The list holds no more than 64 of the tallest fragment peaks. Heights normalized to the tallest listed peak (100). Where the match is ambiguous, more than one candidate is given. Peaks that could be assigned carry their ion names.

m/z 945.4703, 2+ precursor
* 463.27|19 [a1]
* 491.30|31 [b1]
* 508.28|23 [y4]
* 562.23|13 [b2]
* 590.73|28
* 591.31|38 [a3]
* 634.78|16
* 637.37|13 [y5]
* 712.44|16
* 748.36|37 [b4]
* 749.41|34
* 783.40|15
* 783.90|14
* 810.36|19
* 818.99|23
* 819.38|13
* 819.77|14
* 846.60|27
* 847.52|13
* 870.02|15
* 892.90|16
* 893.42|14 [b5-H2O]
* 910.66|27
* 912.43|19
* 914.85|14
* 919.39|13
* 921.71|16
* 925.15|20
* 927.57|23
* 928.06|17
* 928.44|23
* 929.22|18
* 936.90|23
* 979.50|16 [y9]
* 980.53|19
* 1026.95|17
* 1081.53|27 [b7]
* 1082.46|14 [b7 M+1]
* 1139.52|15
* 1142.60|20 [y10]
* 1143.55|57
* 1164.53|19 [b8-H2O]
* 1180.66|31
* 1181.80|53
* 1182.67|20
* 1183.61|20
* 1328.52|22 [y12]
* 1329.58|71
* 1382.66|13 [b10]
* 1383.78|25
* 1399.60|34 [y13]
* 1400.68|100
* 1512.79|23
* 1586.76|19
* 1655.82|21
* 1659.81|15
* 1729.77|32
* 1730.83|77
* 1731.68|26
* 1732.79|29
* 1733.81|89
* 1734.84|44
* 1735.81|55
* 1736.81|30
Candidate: [TMTpro]-WAGEYGITAEEFGR
Posterior probability: 99%
PTMs: a TMTpro tag on the N-terminus | Monoisotopic mass: 1888.9280 Da | Mass error: -1.0 ppm | Share of listed intensity explained: 21% | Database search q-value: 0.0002 | Taxon: Streptomyces formicae | Measured neutral mass: 1888.926 Da | Order not fixed by the main ion series: G3-E4, G6-I7, T8-A9, E11-R14

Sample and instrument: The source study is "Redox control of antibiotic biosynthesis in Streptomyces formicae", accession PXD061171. Taxonomy: Streptomyces formicae. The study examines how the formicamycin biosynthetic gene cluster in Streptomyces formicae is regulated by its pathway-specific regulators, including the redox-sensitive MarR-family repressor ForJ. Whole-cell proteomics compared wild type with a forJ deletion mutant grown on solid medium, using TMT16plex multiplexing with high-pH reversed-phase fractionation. Conditions of this sample: material: whole-cell biomass; medium: SFM agar; time: 5 days growth. The sample was digested using trypsin. Spectra from Orbitrap Eclipse, fragmentation method CID. Fragment m/z values are accurate only to about 0.5.